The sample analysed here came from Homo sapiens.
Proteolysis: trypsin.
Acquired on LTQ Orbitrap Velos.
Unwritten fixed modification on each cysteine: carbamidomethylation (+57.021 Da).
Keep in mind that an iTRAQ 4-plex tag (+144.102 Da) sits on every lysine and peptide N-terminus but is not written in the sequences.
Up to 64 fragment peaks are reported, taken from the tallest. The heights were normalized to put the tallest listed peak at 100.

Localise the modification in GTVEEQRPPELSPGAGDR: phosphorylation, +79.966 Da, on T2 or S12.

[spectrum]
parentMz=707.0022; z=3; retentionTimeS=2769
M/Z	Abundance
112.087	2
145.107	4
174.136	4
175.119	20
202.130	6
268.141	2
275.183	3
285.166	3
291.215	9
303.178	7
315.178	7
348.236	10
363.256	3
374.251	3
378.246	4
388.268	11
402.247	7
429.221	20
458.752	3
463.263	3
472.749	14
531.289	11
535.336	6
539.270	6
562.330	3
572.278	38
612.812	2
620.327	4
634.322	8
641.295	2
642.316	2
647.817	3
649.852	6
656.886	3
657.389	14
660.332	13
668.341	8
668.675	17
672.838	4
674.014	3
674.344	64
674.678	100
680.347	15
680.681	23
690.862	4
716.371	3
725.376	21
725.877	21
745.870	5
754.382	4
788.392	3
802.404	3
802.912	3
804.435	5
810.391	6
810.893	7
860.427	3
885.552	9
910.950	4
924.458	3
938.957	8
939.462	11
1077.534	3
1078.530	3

With the modification at S12, the peptide reads GTVEEQRPPELS[+79.9663]PGAGDR. What is seen for b(7)++ at 472.749, b(4)+ at 531.289 and b(5)+ at 660.332 fits S12 and does not fit T2.

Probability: 0.99
Interpreted peaks:
- imm(R-NH3), 112.087
- intact tag, 145.107
- a(1)+, 174.136
- y(1)+, 175.119
- b(1)+, 202.130
- a(2)+, 275.183
- b(2)-H2O+, 285.166
- b(2)+, 303.178
- a(3)+, 374.251
- b(3)+, 402.247
- b(7)++, 472.749
- b(4)+, 531.289
- y(11)-H3PO4++, 539.270
- y(6)+, 572.278
- b(10)++, 634.322
- y(7)-H3PO4+, 641.295
- b(5)-H2O+, 642.316
- b(5)+, 660.332
- p-H3PO4+++, 674.344
- p-H3PO4+++ M+1, 674.678
- b(11)++, 690.862
- b(12)-H3PO4++, 725.376
- b(12)-H3PO4++ M+1, 725.877
- y(14)-H3PO4++, 745.870
- y(8)-H3PO4+, 754.382
- b(6)+, 788.392
- y(15)-H3PO4++, 810.391
- y(15)-H3PO4++ M+1, 810.893
- y(11)-H3PO4+, 1077.534
- y(11)-H3PO4+ M+1, 1078.530